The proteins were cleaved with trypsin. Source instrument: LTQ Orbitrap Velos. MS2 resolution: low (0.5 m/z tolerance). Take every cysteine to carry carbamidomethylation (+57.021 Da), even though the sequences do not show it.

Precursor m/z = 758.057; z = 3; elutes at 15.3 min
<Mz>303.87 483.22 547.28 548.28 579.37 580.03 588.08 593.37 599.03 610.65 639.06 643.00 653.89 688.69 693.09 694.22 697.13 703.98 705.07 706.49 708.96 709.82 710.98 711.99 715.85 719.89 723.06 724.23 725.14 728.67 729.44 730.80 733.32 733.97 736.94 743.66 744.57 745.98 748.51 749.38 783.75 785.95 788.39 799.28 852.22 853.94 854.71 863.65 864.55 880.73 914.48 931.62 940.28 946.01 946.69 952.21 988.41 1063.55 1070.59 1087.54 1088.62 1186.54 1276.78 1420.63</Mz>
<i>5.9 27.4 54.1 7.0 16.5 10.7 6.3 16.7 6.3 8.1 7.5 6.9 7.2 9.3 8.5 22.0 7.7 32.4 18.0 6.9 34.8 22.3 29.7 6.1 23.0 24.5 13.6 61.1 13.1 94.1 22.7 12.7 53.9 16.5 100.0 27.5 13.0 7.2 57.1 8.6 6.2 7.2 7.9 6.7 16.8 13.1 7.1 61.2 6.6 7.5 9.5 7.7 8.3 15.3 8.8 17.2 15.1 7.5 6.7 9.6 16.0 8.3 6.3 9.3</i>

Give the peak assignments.
y10 (988.41), y11 (1087.54), y12 (1186.54), y14 (1420.63), y14++ (710.98), y17++ (863.65), b4 (547.28), b7 (852.22), b10++ (593.37), b11++ (643.00), b13++ (728.67), b15++ (785.95), b17++ (914.48), y8-NH3 (799.28), y11-NH3 (1070.59), b13-H2O++ (719.89), b14-H2O++ (748.51), b4 isotope (548.28)

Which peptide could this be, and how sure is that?
M(+15.99)RQDPAHPHVVATGGKENALK, 0.99

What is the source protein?
WD repeat-containing protein 74 (WDR74, Q6RFH5), residues 136 to 156.

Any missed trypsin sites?
2 missed, following R2 and K16.